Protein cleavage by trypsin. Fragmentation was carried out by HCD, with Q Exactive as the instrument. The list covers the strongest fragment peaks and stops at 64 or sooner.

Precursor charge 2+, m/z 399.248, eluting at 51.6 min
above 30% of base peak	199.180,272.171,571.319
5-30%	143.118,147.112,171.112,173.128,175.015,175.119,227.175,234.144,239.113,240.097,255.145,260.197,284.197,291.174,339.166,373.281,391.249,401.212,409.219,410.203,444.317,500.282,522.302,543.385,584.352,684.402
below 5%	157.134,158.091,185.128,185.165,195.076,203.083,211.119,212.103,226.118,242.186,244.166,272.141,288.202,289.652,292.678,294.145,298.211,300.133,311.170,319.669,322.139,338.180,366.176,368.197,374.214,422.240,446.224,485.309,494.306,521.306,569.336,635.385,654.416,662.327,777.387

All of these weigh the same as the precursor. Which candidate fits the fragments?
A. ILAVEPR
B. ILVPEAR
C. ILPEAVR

Answer: A

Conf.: 99%
Explained peaks: 143.118 (int. AV-CO) | 157.134 (int. LA-CO) | 158.091 (y1-NH3) | 171.112 (int. AV) | 175.119 (y1) | 185.128 (int. LA) | 199.180 (a2) | 227.175 (b2) | 255.145 (y2-NH3) | 272.171 (y2) | 284.197 (int. LAV) | 298.211 (b3) | 401.212 (y3) | 500.282 (y4) | 571.319 (y5) | 684.402 (y6)